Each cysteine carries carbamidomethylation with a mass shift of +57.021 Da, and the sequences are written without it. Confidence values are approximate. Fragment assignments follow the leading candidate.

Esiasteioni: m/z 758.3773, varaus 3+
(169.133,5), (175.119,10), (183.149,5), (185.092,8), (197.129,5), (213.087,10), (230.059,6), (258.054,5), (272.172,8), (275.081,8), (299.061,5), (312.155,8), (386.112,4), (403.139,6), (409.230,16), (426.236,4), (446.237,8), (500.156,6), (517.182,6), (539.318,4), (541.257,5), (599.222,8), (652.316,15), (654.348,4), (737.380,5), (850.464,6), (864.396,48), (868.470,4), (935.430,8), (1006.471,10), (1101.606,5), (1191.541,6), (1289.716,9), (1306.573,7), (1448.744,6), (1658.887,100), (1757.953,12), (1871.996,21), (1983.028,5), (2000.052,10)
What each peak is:
864.396: y8
409.230: y3
652.316: y6
1006.471: y10
213.087: b2
175.119: y1
272.172: y2
312.155: b3
185.092: a2
935.430: y9
1306.573: y13
1191.541: y12
850.464: b9-18
169.133: int PV-28
197.129: int PV
737.380: b8-18
541.257: b6
426.236: int PVTGA
868.470: b9
539.318: int PVTGAL
654.348: b7
Plausible peptides:
1) DPVTGALTLVDGQAAPDAGDHPR, 0.99
Mods: none; Chemical formula: C96H153N29O35; Calculated mass: 2272.1084 Da; Error: +0.7 ppm; Backbone bonds with an ion: 14 of 22; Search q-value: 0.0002

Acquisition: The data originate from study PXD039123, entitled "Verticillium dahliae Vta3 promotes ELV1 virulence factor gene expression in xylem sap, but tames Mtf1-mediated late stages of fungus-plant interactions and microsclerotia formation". Derived from Verticillium dahliae JR2. The sample: strain: JR2; material: mycelium; medium: potato dextrose medium; time: 5 days growth; extract: GFP-Trap pull-down eluate. Proteins were proteolysed with trypsin. The measurements were made on Q Exactive HF. Fragment peaks have been charge-reduced to 1+ wherever their charge could be determined.